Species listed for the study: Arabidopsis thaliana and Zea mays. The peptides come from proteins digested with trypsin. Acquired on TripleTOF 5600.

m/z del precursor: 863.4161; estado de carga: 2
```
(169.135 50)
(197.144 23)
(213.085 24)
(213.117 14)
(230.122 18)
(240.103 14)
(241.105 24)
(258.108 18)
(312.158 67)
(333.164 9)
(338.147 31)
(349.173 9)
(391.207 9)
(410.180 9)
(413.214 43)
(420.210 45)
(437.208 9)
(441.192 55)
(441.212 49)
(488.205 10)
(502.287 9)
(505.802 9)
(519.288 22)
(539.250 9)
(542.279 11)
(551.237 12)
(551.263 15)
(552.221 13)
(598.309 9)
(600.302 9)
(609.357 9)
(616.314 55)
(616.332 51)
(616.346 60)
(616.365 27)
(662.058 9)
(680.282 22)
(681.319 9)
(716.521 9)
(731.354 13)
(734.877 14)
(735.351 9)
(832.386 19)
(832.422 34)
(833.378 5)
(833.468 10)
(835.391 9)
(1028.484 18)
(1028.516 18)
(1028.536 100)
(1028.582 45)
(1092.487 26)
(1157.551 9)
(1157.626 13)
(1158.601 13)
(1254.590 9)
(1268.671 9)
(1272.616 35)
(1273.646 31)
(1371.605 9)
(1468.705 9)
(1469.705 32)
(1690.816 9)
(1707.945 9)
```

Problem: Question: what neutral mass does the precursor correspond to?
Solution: From (m/z − 1.00728) × 2 we get 1724.818 Da.

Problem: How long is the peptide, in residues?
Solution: The peptide has 16 residues.

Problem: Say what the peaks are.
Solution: 333.16 -> y3, 420.21 -> y4, 519.29 -> y5, 616.33 -> y6, 731.35 -> y7, 832.42 -> y8, 1028.52 -> y10, 1157.55 -> y11, 1272.62 -> y12, 1468.71 -> y14, 734.88 -> y14++, 258.11 -> b2, 598.31 -> y6-H2O, 1254.59 -> y12-H2O, 240.10 -> b2-H2O, 338.15 -> b3-NH3, 437.21 -> b4-NH3, 551.24 -> b5-H2O, 552.22 -> b5-NH3, 680.28 -> b6-H2O, 1092.49 -> b10-H2O, 230.12 -> a2, 312.16 -> int. PVD, 441.19 -> int. EPVD

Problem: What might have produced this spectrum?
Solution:
* QEPVDEPVTDPVSGEK (confidence 99%)

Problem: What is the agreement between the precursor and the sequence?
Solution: Referenced to the computed m/z of 863.4125, the error is +4.2 ppm.

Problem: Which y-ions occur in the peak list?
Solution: y3, y4, y5, y6, y7, y8, y10, y11, y12 and y14.

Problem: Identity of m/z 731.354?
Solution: Ion y7 is the peak at m/z 731.354: the last 7 residues (DPVSGEK), charge 1+.

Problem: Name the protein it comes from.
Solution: V-type proton ATPase subunit a (LOC103639351, A0A1D6PER2, Zea mays), residues 219 to 234; the same sequence is also encoded elsewhere (other genes: 2).